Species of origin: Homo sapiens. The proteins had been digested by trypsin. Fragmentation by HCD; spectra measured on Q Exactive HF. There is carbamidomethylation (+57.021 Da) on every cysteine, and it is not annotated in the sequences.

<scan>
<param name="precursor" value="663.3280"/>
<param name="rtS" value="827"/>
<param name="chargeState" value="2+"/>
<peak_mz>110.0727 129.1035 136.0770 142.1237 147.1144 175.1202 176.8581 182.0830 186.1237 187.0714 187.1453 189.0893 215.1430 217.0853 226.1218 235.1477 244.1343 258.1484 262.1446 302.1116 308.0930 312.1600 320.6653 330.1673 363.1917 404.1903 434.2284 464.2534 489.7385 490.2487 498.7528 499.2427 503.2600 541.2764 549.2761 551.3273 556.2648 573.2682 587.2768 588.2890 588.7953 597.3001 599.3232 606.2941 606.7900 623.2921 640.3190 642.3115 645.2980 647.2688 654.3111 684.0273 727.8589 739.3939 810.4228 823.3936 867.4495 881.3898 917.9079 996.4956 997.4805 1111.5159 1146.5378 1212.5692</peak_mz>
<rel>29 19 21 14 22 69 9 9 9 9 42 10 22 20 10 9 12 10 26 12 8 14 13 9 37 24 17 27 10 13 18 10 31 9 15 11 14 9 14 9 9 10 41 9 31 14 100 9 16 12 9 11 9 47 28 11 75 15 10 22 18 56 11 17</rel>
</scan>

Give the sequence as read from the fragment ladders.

The precursor ion at m/z 663.3280 carries charge 2+, so its neutral mass is 1324.641 Da.

y series (read from the C-terminus; start 19.018, water plus a proton):
y1 175.1202: +156.1024 = R
y3 404.1903: +229.0701 = a gap (could be D + N, in either order)
y4 503.2600: +99.0697 = V
y5 640.3190: +137.0590 = H
y6 739.3939: +99.0749 = V
y7 810.4228: +71.0289 = A
y8 867.4495: +57.0267 = G
y9 996.4956: +129.0461 = E
y10 1111.5159: +115.0203 = D
y11 1212.5692: +101.0533 = T
Spacing between the final y ion and MH+: 113.08 = L/I

b fragments, read from the N-terminus, starting with one proton (1.007):
b2 215.1430: +214.1357 = a gap (could be L/I + T, in either order)
b3 330.1673: +115.0243 = D
b 587.2768: +257.1095 = a gap (could be A + W, or E + Q, in either order)
b 823.3936: +236.1168 = a gap (could be H + V, in either order)

So far the sequence reads LTDEGAVHV<229.0701>R, with masses in place of the unread parts. Leu and Ile weigh the same, so both are written L.

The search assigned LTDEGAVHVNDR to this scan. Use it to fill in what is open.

- ND: calculated 229.070, observed 229.0701
Its calculated mass is 1324.637 Da, and the precursor gives 1324.641.

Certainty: 0.99
Assignments: 640.3190 [y5], 867.4495 [y8], 175.1202 [y1], 1111.5159 [y10], 739.3939 [y6], 187.1453 [a2], 606.7900 [y11²⁺], 503.2600 [y4], 110.0727 [imm H], 810.4228 [y7], 404.1903 [y3], 215.1430 [b2], 996.4956 [y9], 217.0853 [int. TD], 498.7528 [y9²⁺], 434.2284 [y8²⁺], 1212.5692 [y11], 312.1600 [b3-H2O], 587.2768 [b6], 556.2648 [y10²⁺], 623.2921 [y5-NH3], 823.3936 [b8], 489.7385 [y9-H2O²⁺], 189.0893 [int. TD-CO], 187.0714 [int. EG], 330.1673 [b3]